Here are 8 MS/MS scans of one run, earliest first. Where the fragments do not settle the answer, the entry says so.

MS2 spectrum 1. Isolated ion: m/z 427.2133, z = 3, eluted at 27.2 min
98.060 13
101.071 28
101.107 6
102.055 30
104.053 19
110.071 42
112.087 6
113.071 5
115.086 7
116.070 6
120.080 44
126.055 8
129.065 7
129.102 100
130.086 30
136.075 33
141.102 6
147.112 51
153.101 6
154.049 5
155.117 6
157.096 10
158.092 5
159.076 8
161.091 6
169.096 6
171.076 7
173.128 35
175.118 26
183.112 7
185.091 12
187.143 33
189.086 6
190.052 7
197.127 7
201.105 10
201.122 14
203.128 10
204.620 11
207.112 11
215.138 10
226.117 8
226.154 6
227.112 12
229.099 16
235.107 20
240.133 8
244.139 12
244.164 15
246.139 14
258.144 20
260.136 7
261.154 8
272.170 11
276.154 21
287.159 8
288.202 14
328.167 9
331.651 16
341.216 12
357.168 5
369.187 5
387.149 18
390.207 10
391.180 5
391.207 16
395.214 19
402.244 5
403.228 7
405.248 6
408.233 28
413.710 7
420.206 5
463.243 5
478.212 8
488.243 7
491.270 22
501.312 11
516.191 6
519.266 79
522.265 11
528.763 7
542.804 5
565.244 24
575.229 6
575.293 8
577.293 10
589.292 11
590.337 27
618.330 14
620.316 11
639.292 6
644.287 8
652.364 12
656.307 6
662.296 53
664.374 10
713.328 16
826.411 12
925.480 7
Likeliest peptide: SRFQVPSSDEK
ID confidence: firm
Modified residues: none | Bond coverage: 9 of 10 | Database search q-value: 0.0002 | Residues the ladder does not order: S1-R2
Identified fragments: 101.07 is imm Q, 101.11 is imm K, 102.06 is imm E, 112.09 is imm R-NH3, 120.08 is imm F, 129.10 is y(1)-H2O, 130.09 is y(1)-NH3, 147.11 is y(1), 227.11 is b(2)-NH3, 244.14 is b(2), 258.14 is y(2)-H2O, 260.14 is b(4)^2, 276.15 is y(2), 331.65 is y(6)^2, 387.15 is PSSD internal, 391.18 is y(3), 391.21 is b(3), 478.21 is y(4), 491.27 is a(4), 516.19 is PSSDE internal, 519.27 is b(4), 565.24 is y(5), 590.34 is a(5), 618.33 is b(5), 644.29 is y(6)-H2O, 662.30 is y(6)

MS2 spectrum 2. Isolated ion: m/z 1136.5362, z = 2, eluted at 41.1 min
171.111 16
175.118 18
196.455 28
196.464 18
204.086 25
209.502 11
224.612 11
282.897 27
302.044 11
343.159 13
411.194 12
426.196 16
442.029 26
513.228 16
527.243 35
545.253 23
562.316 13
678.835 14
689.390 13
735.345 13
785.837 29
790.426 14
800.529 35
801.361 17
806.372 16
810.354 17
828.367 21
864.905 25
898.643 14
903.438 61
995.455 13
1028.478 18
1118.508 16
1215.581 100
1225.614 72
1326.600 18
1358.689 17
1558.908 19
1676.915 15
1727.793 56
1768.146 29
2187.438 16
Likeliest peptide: TPSTGTPADTQPNTPAAVDDSTK
ID confidence: tentative
Identified fragments: 171.11 is a(2), 343.16 is PSTG internal, 426.20 is b(5)-H2O, 513.23 is PADTQ internal, 527.24 is b(6)-H2O, 545.25 is b(6), 735.35 is y(7), 810.35 is b(9)-H2O, 828.37 is b(9), 903.44 is y(9), 1028.48 is y(21)-H2O^2, 1215.58 is y(12), 1326.60 is y(13)-NH3, 1727.79 is y(17)

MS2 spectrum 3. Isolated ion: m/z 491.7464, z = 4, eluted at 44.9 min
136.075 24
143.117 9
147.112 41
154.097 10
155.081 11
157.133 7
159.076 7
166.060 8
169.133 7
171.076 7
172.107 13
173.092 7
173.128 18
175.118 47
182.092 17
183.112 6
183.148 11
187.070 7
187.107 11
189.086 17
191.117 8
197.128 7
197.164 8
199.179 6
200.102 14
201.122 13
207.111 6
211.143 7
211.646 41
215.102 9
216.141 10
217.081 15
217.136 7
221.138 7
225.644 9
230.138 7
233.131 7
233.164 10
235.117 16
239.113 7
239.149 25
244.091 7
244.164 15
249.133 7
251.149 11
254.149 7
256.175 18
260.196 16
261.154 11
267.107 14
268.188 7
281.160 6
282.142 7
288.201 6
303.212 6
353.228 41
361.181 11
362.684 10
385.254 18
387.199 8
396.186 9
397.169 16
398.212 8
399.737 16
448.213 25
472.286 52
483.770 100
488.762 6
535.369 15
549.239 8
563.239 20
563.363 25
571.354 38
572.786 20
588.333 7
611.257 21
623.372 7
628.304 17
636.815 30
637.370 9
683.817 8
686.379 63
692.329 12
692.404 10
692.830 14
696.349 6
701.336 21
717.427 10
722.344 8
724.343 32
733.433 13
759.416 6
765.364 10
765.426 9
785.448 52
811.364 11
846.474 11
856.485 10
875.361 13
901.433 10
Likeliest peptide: KLPHAGGEVSLSDM[+15.9949]QHNK
ID confidence: good
Modified residues: oxidation on M14 | Bond coverage: 5 of 17 | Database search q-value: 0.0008 | Residues the ladder does not order: K1-S10, S12-Q15
Identified fragments: 147.11 is y(1), 230.14 is b(4)-NH3^2, 261.15 is y(2), 387.20 is b(8)-NH3^2, 398.21 is y(3), 488.76 is b(10)^2, 811.36 is y(7)-CH4SO, 875.36 is y(7)

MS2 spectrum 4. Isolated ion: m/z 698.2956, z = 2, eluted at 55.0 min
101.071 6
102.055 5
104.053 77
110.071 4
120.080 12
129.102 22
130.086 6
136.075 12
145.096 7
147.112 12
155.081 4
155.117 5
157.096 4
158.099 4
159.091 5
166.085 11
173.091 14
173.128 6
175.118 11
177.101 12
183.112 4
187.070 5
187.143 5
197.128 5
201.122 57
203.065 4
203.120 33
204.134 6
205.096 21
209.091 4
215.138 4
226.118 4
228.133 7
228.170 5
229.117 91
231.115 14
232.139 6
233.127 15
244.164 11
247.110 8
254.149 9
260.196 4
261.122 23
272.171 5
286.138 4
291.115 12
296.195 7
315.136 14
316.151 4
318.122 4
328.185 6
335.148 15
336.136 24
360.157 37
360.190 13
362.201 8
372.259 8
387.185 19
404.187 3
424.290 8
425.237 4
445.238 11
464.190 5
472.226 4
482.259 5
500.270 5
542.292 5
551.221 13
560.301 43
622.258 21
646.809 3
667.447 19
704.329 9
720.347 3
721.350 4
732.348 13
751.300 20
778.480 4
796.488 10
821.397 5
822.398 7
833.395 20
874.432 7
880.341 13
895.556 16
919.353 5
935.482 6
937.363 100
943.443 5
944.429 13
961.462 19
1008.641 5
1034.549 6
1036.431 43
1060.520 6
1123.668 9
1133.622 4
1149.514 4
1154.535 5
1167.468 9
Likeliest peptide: DLMVGEEASEC[+57.0215]R
ID confidence: firm
Modified residues: carbamidomethylation on C11 | Bond coverage: 10 of 11 | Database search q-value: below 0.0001 | Residues the ladder does not order: D1-L2
Identified fragments: 102.06 is imm E, 104.05 is imm M, 129.10 is VG-CO internal, 157.10 is VG internal, 175.12 is y(1), 187.07 is GE internal, 201.12 is a(2), 203.12 is MV-CO internal, 229.12 is b(2), 231.12 is MV internal, 286.14 is VGE internal, 318.12 is y(2)-NH3, 335.15 is y(2), 360.16 is b(3), 464.19 is y(3), 551.22 is y(4), 622.26 is y(5), 751.30 is y(6), 880.34 is y(7), 919.35 is y(8)-H2O, 937.36 is y(8), 1036.43 is y(9), 1167.47 is y(10)
Likely interfering peptide: ATVDIVEPVVKPK [z=2] - 147.11 is y(1), 173.09 is b(2), 244.16 is y(2), 372.26 is y(3), 387.19 is b(4), 500.27 is b(5), 667.45 is y(6), 796.49 is y(7), 895.56 is y(8), 1008.64 is y(9), 1123.67 is y(10)

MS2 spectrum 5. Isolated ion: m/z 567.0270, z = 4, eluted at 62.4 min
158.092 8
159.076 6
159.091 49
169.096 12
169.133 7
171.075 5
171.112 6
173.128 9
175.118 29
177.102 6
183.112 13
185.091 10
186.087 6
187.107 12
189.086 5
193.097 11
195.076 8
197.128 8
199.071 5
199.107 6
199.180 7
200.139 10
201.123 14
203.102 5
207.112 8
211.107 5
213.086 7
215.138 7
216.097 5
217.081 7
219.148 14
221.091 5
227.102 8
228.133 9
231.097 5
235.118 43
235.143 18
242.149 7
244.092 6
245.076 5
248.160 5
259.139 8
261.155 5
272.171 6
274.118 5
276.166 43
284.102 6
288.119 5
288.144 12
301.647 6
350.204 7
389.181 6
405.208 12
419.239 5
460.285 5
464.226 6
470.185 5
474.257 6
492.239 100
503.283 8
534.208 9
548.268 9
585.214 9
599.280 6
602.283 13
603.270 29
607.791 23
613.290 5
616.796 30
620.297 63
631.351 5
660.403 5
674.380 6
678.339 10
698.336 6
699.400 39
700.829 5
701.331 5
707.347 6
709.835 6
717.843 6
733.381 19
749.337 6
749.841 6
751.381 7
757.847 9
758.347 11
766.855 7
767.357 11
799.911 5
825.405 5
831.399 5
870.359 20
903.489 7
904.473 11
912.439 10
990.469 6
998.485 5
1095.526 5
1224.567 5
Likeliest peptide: HPALTKPENEDWNLQSETR
ID confidence: firm
Modified residues: none | Bond coverage: 10 of 18 | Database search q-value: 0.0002 | Residues the ladder does not order: H1-P2, A3-L4, T5-D11
Identified fragments: 158.09 is y(1)-NH3, 159.09 is imm W, 169.10 is PA internal, 175.12 is y(1), 189.09 is SE-CO internal, 197.13 is LT-H2O internal, 199.07 is SE-H2O internal, 199.11 is PE-CO internal, 200.14 is NL-CO internal, 203.10 is ET-CO internal, 213.09 is ET-H2O internal, 215.14 is LT internal, 216.10 is QS internal, 217.08 is SE internal, 227.10 is PE internal, 228.13 is NL internal, 231.10 is ET internal, 235.12 is b(2), 242.15 is LQ internal, 244.09 is EN internal, 245.08 is ED internal, 259.14 is y(2)-NH3, 276.17 is y(2), 288.14 is b(3)-H2O, 301.65 is y(5)-H2O^2, 405.21 is y(3), 419.24 is b(4), 470.19 is PENE internal, 492.24 is y(4), 585.21 is PENED internal, 602.28 is y(5)-H2O, 603.27 is y(5)-NH3, 607.79 is b(11)-H2O^2, 616.80 is b(11)^2, 620.30 is y(5), 631.35 is b(6)-NH3, 700.83 is b(12)-H2O^2, 701.33 is b(12)-H2O^2 isotope, 709.84 is b(12)^2, 733.38 is y(6), 757.85 is b(13)-H2O^2, 758.35 is b(13)-NH3^2, 766.86 is b(13)^2, 767.36 is b(13)^2 isotope

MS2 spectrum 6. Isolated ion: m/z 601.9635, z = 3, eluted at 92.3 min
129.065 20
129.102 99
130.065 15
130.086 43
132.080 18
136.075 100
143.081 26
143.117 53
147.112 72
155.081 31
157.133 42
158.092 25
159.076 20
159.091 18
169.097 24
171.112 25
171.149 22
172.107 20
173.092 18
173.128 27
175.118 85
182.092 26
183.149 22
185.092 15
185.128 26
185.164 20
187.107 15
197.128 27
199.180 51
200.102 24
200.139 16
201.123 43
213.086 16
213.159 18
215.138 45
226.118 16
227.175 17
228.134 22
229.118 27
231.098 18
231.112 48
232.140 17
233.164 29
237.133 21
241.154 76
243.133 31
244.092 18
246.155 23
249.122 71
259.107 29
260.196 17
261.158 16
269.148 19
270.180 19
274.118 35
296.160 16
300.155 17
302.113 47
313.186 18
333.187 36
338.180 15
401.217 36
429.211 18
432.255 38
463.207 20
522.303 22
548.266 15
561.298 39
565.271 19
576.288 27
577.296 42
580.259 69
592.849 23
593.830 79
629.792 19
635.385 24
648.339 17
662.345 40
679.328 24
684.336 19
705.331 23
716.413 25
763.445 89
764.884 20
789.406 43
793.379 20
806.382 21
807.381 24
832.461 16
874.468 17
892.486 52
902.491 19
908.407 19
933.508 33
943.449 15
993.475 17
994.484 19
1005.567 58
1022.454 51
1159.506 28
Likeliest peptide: EFGIVVHNDMTEVTGR
ID confidence: firm
Modified residues: none | Bond coverage: 12 of 15 | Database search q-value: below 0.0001 | Residues the ladder does not order: E1-I4
Identified fragments: 158.09 is y(1)-NH3, 175.12 is y(1), 232.14 is y(2), 249.12 is a(2), 259.11 is b(2)-H2O, 270.18 is GIV internal, 333.19 is y(3), 429.21 is b(4)-H2O, 432.26 is y(4), 561.30 is y(5), 580.26 is y(10)^2, 629.79 is y(11)^2, 662.35 is y(6), 679.33 is y(12)^2, 793.38 is y(7), 806.38 is b(15)-H2O^2, 908.41 is y(8), 993.48 is b(9)-H2O, 994.48 is b(9)-H2O isotope, 1022.45 is y(9), 1159.51 is y(10)
Likely interfering peptide: QALEGALALYR [z=2] - 200.10 is b(2), 313.19 is b(3), 338.18 is y(2), 522.30 is y(4), 635.39 is y(5), 763.45 is y(7), 892.49 is y(8), 1005.57 is y(9)

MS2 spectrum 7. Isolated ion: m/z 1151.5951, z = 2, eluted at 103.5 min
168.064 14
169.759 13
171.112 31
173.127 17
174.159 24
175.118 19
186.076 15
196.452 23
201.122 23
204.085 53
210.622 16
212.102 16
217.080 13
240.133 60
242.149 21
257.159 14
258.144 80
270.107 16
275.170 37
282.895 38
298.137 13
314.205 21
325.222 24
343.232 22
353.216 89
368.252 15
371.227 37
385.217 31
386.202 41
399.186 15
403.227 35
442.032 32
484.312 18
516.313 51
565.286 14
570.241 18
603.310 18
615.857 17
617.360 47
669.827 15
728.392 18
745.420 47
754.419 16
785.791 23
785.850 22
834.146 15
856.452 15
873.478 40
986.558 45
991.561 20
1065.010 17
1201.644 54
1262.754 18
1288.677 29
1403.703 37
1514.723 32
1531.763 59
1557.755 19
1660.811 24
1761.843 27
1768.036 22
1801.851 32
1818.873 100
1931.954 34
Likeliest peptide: AVSLLGTEQDSSQLQQTLQQK
ID confidence: firm
Modified residues: none | Bond coverage: 17 of 20 | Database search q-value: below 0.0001 | Residues the ladder does not order: A1-V2, S12-Q13, Q20-K21
Identified fragments: 171.11 is b(2), 173.13 is SL-CO internal, 201.12 is SL internal, 240.13 is b(3)-H2O, 242.15 is QL internal, 257.16 is y(2)-H2O, 258.14 is b(3), 275.17 is y(2), 314.21 is SLL internal, 343.23 is a(4), 353.22 is b(4)-H2O, 371.23 is b(4), 385.22 is y(3)-H2O, 386.20 is y(3)-NH3, 403.23 is y(3), 484.31 is b(5), 516.31 is y(4), 617.36 is y(5), 728.39 is y(6)-NH3, 745.42 is y(6), 856.45 is y(7)-NH3, 873.48 is y(7), 986.56 is y(8), 1201.64 is y(10), 1288.68 is y(11), 1403.70 is y(12), 1514.72 is y(13)-NH3, 1531.76 is y(13), 1557.76 is b(15), 1660.81 is y(14), 1761.84 is y(15), 1801.85 is y(16)-NH3, 1818.87 is y(16), 1931.95 is y(17)

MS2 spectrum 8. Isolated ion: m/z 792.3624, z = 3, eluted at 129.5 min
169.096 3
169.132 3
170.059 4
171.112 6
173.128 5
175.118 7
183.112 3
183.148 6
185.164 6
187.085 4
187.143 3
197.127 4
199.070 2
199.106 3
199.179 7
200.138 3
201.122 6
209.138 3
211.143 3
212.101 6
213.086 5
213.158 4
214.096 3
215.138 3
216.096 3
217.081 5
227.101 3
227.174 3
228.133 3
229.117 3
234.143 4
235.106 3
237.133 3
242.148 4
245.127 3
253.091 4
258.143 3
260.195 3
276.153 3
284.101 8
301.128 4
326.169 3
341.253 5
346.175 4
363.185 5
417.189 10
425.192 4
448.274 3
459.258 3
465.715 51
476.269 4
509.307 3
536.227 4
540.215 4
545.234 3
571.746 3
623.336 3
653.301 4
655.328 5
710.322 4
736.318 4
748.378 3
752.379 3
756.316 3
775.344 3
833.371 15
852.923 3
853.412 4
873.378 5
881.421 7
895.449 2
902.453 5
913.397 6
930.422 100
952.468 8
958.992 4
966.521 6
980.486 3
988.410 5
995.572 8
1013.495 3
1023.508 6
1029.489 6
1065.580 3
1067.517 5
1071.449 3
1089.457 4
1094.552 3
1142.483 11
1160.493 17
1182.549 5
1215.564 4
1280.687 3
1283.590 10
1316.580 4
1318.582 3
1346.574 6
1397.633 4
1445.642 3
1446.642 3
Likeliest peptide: TWHDLGYDTAWVPPNC[+57.0215]GMVR
ID confidence: firm
Modified residues: carbamidomethylation on C16 | Bond coverage: 13 of 19 | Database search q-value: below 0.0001 | Residues the ladder does not order: T1-H3, N15-V19
Identified fragments: 169.13 is VP-CO internal, 171.11 is LG internal, 175.12 is y(1), 197.13 is VP internal, 199.07 is DT-H2O internal, 201.12 is DL-CO internal, 212.10 is PN internal, 217.08 is DT internal, 229.12 is DL internal, 253.09 is HD internal, 417.19 is y(7)^2, 425.19 is b(3), 465.72 is y(8)^2, 536.23 is b(9)-H2O^2, 540.22 is b(4), 545.23 is b(9)^2, 571.75 is b(10)-H2O^2, 653.30 is b(5), 710.32 is b(6), 736.32 is y(6), 833.37 is y(7), 873.38 is b(7), 913.40 is y(8)-NH3, 930.42 is y(8), 988.41 is b(8), 1029.49 is y(9), 1071.45 is b(9)-H2O, 1089.46 is b(9), 1142.48 is b(10)-H2O, 1160.49 is b(10), 1215.56 is y(10), 1318.58 is a(11), 1346.57 is b(11), 1445.64 is b(12), 1446.64 is b(12) isotope

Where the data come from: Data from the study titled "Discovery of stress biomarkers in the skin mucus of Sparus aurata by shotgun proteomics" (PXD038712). The sample was obtained from Sparus aurata. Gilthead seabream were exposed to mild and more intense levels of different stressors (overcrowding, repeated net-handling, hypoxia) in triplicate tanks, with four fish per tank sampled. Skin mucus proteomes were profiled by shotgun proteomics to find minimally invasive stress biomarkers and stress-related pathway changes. Sample conditions: material: skin mucus; treatment: hypoxia. The protein sample was treated with trypsin for digestion. Spectra were acquired on Q Exactive.